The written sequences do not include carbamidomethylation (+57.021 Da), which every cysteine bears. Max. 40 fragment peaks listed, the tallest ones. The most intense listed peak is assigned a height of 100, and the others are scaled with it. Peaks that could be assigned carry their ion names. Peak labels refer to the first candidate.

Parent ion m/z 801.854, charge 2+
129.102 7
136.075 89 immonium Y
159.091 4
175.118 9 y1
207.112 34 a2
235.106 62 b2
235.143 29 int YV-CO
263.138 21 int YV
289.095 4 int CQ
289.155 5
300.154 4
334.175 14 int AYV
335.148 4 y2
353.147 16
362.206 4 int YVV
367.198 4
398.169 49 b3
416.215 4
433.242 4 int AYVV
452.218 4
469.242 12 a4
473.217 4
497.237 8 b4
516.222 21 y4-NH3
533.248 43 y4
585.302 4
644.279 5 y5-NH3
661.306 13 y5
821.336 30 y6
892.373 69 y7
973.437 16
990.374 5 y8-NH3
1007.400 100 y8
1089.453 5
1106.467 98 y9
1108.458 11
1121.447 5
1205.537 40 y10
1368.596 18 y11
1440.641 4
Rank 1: YAYVVDACQPTCR
Estimated confidence: secure, 99%
Formula: C68H103N19O22S2
Theoretical neutral mass: 1601.6966 Da
Matched intensity: 89%
Order not fixed by the main ion series: Y1-A2, P10-T11

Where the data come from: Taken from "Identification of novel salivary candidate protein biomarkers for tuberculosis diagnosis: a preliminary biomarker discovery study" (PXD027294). Organism of origin: Homo sapiens. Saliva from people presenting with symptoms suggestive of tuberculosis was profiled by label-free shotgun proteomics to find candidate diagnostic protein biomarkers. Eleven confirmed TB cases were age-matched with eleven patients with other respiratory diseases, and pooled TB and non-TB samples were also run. Sample conditions: material: saliva. Digestion: trypsin. The mass spectrometer used was Q Exactive, with HCD as the fragmentation method.